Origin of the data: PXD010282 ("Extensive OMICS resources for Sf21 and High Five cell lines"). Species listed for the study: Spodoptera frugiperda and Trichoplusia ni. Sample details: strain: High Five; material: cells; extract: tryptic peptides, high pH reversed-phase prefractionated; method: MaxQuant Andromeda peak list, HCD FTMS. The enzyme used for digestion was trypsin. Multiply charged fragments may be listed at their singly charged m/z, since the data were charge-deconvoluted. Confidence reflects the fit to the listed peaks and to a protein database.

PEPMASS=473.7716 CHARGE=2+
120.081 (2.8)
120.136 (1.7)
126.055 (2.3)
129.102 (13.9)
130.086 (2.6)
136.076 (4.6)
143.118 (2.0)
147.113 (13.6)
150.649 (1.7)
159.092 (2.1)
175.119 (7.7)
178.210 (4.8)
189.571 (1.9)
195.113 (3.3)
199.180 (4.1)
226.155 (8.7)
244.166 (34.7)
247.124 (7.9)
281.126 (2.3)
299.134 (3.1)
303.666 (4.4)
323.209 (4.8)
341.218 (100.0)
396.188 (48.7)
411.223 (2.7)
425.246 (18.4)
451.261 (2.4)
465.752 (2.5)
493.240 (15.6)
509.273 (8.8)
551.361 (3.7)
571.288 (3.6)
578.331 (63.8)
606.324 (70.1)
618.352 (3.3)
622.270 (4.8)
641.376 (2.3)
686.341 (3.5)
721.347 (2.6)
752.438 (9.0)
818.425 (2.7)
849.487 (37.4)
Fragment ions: 147.113 y1 +K | 244.166 y2 +P | 341.218 y3 +P | 551.361 y5 +PL | 752.438 y7 +SN | 849.487 y8 +P | 425.246 y8++ | 195.113 b2 +PP | 396.188 b4 +SN | 493.240 b5 +P | 606.324 b6 +L | 129.102 y1-H2O | 130.086 y1-NH3 | 226.155 y2-H2O | 323.209 y3-H2O | 578.331 a6 | 281.126 PSN-H2O internal | 299.134 PSN internal | 509.273 PSNPL internal
Proposed peptide: PPSNPLPPK, 0.99
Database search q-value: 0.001
Residues whose order the peaks leave open: S3-N4